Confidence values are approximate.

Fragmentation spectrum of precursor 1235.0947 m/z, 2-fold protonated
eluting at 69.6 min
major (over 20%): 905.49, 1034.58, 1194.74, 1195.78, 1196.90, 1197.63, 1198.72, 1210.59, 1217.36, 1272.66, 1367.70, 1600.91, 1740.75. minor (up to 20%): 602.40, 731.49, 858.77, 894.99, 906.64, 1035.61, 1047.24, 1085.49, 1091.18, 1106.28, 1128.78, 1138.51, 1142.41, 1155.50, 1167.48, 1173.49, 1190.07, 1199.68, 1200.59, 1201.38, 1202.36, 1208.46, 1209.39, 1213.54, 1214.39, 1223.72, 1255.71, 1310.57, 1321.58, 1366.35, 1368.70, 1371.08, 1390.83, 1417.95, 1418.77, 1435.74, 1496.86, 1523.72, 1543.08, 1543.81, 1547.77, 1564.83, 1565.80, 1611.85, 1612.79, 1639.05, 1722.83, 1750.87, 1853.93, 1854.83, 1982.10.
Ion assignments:
m/z 602.40: y5
m/z 731.49: y6
m/z 905.49: y7
m/z 1034.58: y8
m/z 1197.63: y9
m/z 1310.57: y10
m/z 1367.70: y11
m/z 1496.86: y12
m/z 1611.85: y13
m/z 1740.75: y14
m/z 1853.93: y15
m/z 1982.10: y16
m/z 1272.66: b11
m/z 1435.74: b12
m/z 1564.83: b13
m/z 1722.83: y14-H2O
m/z 1255.71: b11-NH3
m/z 1418.77: b12-NH3
m/z 1547.77: b13-NH3
m/z 906.64: y7 13C
m/z 1035.61: y8 13C
m/z 1198.72: y9 13C
m/z 1368.70: y11 13C
m/z 1565.80: b13 13C
m/z 1612.79: y13 13C
m/z 1854.83: y15 13C
Best candidate: IFNIQLEDEGLYEC[Propionamide]EAENIR
Posterior probability: 90%
Modifications: propionamide on C14
Molecular formula: C107H165N27O38S
Theoretical neutral mass: 2468.1530 Da
Explained intensity: 46%
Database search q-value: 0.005
Protein: Contactin-1 (Cntn1, P12960)
Location: 297-316
Species: Mus musculus
Measured neutral mass: 2468.175 Da
Order taken from the database: I1-I4, A16-R20

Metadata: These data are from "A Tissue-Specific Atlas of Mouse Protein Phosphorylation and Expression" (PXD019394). Species of origin: Mus musculus. The sample was digested using trypsin. Note that the data were acquired on LTQ Orbitrap with CID fragmentation. Fragments were measured at unit resolution, so match them within 0.5 m/z.